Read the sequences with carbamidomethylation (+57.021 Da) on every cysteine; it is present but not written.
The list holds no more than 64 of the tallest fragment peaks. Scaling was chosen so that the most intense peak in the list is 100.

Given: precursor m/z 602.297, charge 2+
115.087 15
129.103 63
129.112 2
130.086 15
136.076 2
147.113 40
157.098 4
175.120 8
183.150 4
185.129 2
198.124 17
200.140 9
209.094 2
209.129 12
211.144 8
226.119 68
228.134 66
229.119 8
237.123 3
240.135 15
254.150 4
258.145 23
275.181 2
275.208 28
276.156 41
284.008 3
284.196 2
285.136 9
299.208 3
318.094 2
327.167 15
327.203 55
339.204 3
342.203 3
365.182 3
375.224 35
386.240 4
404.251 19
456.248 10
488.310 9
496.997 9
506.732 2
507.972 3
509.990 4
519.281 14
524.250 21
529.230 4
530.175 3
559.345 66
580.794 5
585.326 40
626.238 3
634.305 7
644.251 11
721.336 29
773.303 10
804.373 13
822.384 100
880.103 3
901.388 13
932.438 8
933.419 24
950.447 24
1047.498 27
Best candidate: [Carbamyl]-LPQTSDDEKK
Confidence: 99%
Monoisotopic mass: 1202.5779 Da
Matched intensity: 56%
Backbone bonds with an ion: 9 of 9
Precursor neutral mass: 1202.579 Da
Fragment matches: a(1) = 129.10; y(1)-NH3 = 130.09; y(1) = 147.11; b(1) = 157.10; internal PQ-CO = 198.12; internal PQ = 226.12; internal EK-H2O = 240.14; b(2) = 254.15; internal EK = 258.15; y(2) = 275.21; internal SDD = 318.09; internal PQT = 327.17; b(3)-NH3 = 365.18; y(3)-H2O = 386.24; y(3) = 404.25; y(4) = 519.28; y(9)++ = 524.25; internal PQTSD = 529.23; y(5) = 634.31; internal PQTSDD = 644.25; y(6) = 721.34; y(7)-H2O = 804.37; y(7) = 822.38; y(8)-H2O = 932.44; y(8)-NH3 = 933.42; y(8) = 950.45; y(9) = 1047.50

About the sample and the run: The origin of the sample is Homo sapiens. Sample conditions: strain: HEK293T; material: cells; method: Q Exactive, data-dependent MS/MS. The digestion used trypsin. Which fragmentation method? HCD.